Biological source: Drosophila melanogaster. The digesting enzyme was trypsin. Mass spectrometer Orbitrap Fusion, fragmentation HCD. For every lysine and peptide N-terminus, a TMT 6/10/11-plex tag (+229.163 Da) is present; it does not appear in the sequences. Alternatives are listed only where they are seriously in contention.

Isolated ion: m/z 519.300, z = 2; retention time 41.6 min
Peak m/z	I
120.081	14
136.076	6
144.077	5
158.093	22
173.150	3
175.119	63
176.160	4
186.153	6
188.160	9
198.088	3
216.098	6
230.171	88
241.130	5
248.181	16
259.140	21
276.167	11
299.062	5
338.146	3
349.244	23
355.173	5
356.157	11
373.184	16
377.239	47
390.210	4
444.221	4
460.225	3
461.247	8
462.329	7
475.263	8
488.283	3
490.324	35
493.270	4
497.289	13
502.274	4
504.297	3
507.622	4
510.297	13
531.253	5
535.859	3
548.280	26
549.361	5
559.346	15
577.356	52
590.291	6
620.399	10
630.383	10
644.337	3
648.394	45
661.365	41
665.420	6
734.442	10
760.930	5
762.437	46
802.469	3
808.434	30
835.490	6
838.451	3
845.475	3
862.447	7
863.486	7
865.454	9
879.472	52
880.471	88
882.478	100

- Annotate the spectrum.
  175.12 (y_1 +R), 276.17 (y_2 +T), 390.21 (y_3 +N), 461.25 (y_4 +A), 548.28 (y_5 +S), 661.37 (y_6 +L), 377.24 (b_1 +F), 490.32 (b_2 +L), 577.36 (b_3 +S), 648.39 (b_4 +A), 762.44 (b_5 +N), 863.49 (b_6 +T), 158.09 (y_1-NH3), 259.14 (y_2-NH3), 373.18 (y_3-NH3), 444.22 (y_4-NH3), 531.25 (y_5-NH3), 644.34 (y_6-NH3), 559.35 (b_3-H2O), 630.38 (b_4-H2O), 845.48 (b_6-H2O), 349.24 (a_1), 462.33 (a_2), 549.36 (a_3), 620.40 (a_4), 734.44 (a_5), 835.49 (a_6), 510.30 (precursor-H2O++), 198.09 (int(NT-H2O)), 216.10 (int(NT)), 120.08 (immonium F), 230.17 (intact tag)

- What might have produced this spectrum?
  * FLSANTR, probability 99%

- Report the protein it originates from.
  GH11113p (Galk, Q95U34), residues 338 to 344.

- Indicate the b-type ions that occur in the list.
  b1, b2, b3, b4, b5 and b6.